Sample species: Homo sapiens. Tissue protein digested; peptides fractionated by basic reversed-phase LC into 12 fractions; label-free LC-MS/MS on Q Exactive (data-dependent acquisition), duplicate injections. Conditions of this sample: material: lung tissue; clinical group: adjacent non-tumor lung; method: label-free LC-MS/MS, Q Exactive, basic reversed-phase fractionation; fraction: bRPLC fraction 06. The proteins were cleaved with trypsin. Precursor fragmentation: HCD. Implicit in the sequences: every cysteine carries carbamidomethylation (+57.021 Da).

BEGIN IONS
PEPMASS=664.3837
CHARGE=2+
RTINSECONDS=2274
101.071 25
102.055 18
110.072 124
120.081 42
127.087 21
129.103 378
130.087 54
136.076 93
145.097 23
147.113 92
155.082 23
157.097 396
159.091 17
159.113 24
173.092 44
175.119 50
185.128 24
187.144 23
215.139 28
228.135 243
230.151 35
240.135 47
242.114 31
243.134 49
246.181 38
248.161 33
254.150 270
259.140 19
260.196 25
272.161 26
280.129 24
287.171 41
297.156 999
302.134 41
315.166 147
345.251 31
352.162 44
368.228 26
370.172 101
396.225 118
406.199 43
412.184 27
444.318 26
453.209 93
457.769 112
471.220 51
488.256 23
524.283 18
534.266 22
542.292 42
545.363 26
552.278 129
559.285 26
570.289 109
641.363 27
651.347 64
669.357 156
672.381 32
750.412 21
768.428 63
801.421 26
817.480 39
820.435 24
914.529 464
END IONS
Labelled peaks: b3-H2O at 297.156; y9 at 914.529; b1 at 157.097; a1 at 129.103; internal VPG at 254.150; b2 at 228.135; b3 at 315.166; b4-H2O at 396.225; y9²⁺ at 457.769; internal PGSQTV at 570.289; internal PGSQ at 370.172; y1 at 147.113; y1-NH3 at 130.087; internal PGSQT at 471.220; a3 at 287.171; y8 at 817.480; y2 at 246.181; y3 at 345.251; internal PGS at 242.114; y5 at 545.363; y4 at 444.318; Q immonium at 101.071; internal PG at 155.082; internal PG-CO at 127.087
Putative peptide: [Carbamyl]-LASVPGSQTVVVK
Confidence in the match: 0.99
Mods: carbamylation on the N-terminus
Calculated mass: 1326.7507 Da
Precursor mass error: +1.6 ppm